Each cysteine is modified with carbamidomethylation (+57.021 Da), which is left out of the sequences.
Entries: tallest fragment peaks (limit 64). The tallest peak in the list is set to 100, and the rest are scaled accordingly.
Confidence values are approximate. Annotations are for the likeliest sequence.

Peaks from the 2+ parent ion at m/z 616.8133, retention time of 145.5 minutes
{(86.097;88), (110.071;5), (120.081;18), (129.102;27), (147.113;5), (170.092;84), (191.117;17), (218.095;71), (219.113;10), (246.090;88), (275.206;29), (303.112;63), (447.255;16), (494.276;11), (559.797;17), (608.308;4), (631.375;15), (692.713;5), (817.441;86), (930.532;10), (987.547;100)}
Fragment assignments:
147.113: y1 +K
275.206: y2 +K
447.255: y4 +GD
631.375: y6 +AI
817.441: y8 +GE
930.532: y9 +L
987.547: y10 +G
494.276: y10++
559.797: y11++ +M
246.090: b2 +NM
303.112: b3 +G
129.102: y1-H2O
218.095: a2
608.308: precursor-NH3++
86.097: imm L/I
Proposed peptide: NMGLGEAIGDKK (prob. 90%)
Mods: none
Bonds covered: 8 of 11
Protein match: Large ribosomal subunit protein uL5 (rplE, Q88QM3)
Protein positions: 37-48
Specificity: one end was not made by the enzyme

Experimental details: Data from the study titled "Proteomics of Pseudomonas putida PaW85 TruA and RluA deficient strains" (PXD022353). Origin (species): Pseudomonas putida KT2440. Sample details: strain: PaW85 (KT2440 isogenic); material: whole cells; genotype: wild type; medium: M9 glucose + casamino acids; time: mid-log phase. The digestion used trypsin. MS instrument: LTQ Orbitrap XL.